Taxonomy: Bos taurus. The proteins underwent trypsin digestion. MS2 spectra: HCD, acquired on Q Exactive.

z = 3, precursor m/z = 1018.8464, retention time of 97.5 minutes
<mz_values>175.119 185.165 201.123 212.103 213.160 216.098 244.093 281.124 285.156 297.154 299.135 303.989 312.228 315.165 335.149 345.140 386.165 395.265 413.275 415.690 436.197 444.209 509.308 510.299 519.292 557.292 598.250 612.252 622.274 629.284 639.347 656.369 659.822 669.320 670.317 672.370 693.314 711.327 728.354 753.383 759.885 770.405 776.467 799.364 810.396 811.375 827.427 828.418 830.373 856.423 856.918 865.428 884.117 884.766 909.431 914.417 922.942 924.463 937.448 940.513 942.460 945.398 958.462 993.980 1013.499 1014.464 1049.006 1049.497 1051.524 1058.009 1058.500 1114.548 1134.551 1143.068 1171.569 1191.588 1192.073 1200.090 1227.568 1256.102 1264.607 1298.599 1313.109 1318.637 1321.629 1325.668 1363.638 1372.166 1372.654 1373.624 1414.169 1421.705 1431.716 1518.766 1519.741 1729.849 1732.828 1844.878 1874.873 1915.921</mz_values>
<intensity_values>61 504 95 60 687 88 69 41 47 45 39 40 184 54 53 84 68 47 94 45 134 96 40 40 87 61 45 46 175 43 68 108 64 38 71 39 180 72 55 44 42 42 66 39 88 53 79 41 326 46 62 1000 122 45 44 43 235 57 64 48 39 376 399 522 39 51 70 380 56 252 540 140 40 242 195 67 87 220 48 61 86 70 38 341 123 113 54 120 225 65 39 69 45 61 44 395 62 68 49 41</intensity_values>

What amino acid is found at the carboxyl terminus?
Arginine, symbol R.

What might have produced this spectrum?
VIVTNENGLQAADPNSIFLIDHAWTC[Carbamidomethyl]R, very high, 99%

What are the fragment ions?
865.428: y14^2 | 213.160: b2 | 993.980: y17^2 | 185.165: a2 | 958.462: y16^2 | 1729.849: y14 | 1049.497: y18-NH3^2 | 945.398: y7 | 1318.637: y10 | 830.373: y6 | 1058.009: y18^2 | 1143.068: y20^2 | 922.942: y15^2 | 1200.090: y21^2 | 1171.569: y9 | 312.228: b3 | 693.314: y5 | 622.274: y4 | 1114.548: y19^2 | 436.197: y3 | 1321.629: y23^2 | 1372.166: y24^2 | 1325.668: b13 | 656.369: b6 | 444.209: internal-VTNE | 201.123: internal-VT | 413.275: b4 | 216.098: internal-TN | 810.396: b8-NH3 | 1264.607: y22^2 | 345.140: internal-TNE | 827.427: b8 | 1049.006: y18-H2O^2 | 244.093: internal-NE | 386.165: internal-QAAD | 1844.878: y15 | 659.822: y10^2 | 856.918: y14-NH3^2 | 175.119: y1 | 1518.766: y12 | 1256.102: y22-NH3^2 | 212.103: internal-PN | 1363.638: y24-NH3^2 | 315.165: internal-VTN | 335.149: y2 | 940.513: b9 | 395.265: b4-H2O | 285.156: internal-NGL | 856.423: y14-H2O^2 | 1431.716: y11 | 415.690: y6^2 | 297.154: internal-VTN-H2O | 753.383: b7-NH3 | 1519.741: b15-NH3 | 914.417: y15-NH3^2 | 770.405: b7 | 759.885: y12^2 | 1915.921: y16 | 281.124: internal-PNS-H2O | 510.299: b5-NH3 | 509.308: b5-H2O | 1134.551: y20-NH3^2 | 299.135: internal-PNS | 672.370: internal-PNSIFL | 1313.109: y23-NH3^2